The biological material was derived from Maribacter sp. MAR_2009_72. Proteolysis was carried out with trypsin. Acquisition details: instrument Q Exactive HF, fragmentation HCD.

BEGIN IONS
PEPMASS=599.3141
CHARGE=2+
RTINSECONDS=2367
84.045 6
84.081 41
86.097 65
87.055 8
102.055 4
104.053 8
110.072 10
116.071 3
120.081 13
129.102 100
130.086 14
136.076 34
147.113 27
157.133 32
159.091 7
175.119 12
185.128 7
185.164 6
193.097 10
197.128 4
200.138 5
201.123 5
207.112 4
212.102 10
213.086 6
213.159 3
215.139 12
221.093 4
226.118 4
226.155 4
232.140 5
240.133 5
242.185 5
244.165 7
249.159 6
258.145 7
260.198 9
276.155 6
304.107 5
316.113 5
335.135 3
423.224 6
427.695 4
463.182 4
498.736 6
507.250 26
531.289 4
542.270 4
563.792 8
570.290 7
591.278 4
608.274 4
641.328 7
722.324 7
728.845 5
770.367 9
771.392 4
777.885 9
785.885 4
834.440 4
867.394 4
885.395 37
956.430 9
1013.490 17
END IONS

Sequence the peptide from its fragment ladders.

Neutral precursor mass: 1196.614 Da, from m/z 599.3141 at charge 2+.

y ions: C-terminus first, starting mass water plus a proton (19.018):
y1 147.113: +128.095 = K
y2 276.155: +129.042 = E
y3 423.224: +147.069 = F
y4 570.290: +147.066 = F
y5 641.328: +71.038 = A
y6 770.367: +129.039 = E
y7 885.395: +115.028 = D
y8 1013.490: +128.095 = K
How far from the last y ion to MH+? 184.13 = maybe A + L/I; order not shown

From these steps alone: [gap 184.13]KDEAFFEK.

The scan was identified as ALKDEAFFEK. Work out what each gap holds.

Gap 184.13 -> AL (184.121)
Peptide mass: 1196.608 Da (calculated).

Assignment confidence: high
Identified fragments: 84.045 = E-H2O immonium; 84.081 = K-NH3 immonium; 86.097 = L/I immonium; 102.055 = E immonium; 120.081 = F immonium; 129.102 = y1-H2O; 130.086 = y1-NH3; 147.113 = y1; 157.133 = a2; 185.128 = b2; 242.185 = LK internal; 258.145 = y2-H2O; 276.155 = y2; 316.113 = DEA internal; 423.224 = y3; 463.182 = DEAF internal; 498.736 = y8-NH3^2; 507.250 = y8^2; 563.792 = y9^2; 570.290 = y4; 641.328 = y5; 770.367 = y6; 867.394 = y7-H2O; 885.395 = y7; 1013.490 = y8